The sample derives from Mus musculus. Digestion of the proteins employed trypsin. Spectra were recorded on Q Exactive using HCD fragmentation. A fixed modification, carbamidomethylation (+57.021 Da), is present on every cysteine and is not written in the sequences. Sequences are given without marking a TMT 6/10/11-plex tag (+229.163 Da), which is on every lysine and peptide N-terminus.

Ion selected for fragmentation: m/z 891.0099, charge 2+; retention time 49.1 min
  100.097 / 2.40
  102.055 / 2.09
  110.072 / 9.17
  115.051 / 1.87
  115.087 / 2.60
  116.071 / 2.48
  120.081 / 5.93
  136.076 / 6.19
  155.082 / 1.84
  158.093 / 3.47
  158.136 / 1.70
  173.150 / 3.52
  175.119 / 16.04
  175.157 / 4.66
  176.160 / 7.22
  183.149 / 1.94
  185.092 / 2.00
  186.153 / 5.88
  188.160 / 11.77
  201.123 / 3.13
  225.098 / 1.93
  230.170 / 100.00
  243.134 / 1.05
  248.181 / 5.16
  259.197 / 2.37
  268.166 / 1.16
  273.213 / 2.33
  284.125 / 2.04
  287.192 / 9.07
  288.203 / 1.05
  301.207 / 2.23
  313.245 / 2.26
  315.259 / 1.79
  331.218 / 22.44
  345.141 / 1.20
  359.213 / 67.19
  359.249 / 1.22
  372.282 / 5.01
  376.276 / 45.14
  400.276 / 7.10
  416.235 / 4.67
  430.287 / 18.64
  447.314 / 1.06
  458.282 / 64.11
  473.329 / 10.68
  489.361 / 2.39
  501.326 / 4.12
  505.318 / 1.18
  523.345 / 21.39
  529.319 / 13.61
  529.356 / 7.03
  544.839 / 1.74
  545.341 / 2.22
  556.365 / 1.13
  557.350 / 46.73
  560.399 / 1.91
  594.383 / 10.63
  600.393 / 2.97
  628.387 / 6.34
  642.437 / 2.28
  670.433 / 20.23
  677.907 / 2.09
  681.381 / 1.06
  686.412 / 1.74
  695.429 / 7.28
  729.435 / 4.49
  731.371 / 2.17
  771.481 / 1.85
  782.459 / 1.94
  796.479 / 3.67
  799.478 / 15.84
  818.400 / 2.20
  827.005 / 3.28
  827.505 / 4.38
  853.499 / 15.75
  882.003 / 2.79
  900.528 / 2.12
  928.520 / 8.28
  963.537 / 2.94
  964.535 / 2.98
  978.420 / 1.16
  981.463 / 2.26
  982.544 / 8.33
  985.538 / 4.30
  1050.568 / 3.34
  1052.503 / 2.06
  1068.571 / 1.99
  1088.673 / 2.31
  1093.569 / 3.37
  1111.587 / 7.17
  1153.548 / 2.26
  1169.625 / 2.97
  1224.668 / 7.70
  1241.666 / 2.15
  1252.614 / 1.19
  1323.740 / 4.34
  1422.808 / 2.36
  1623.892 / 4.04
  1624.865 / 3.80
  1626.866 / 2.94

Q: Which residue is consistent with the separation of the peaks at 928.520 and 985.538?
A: Observed 57.018, residue mass 57.021, matched to glycine (G).

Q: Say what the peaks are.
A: [(376.276, "y1+ +K"), (523.345, "y2+ +F"), (594.383, "y3+ +A"), (695.429, "y4+ +T"), (796.479, "y5+ +T"), (853.499, "y6+ +G"), (982.544, "y7+ +E"), (1111.587, "y8+ +E"), (1224.668, "y9+ +L"), (1323.740, "y10+ +V"), (1422.808, "y11+ +V"), (359.213, "b1+ +E"), (458.282, "b2+ +V"), (557.350, "b3+ +V"), (670.433, "b4+ +L"), (799.478, "b5+ +E"), (928.520, "b6+ +E"), (985.538, "b7+ +G"), (359.249, "y1-NH3+"), (964.535, "y7-H2O+"), (1093.569, "y8-H2O+"), (1068.571, "b8-H2O+"), (1169.625, "b9-H2O+"), (331.218, "a1+"), (430.287, "a2+"), (529.356, "a3+"), (642.437, "a4+"), (771.481, "a5+"), (900.528, "a6+"), (882.003, "precursor-H2O++"), (243.134, "internal LE"), (102.055, "Imm-E"), (120.081, "Imm-F"), (230.170, "tag ion")]

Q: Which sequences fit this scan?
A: EVVLEEGTTAFK [99%]

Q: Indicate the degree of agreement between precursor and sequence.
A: Error in ppm: +1.6 (calculated m/z 891.0085).

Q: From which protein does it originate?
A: Platelet glycoprotein 4 (Cd36, Q08857), residues 41 to 52.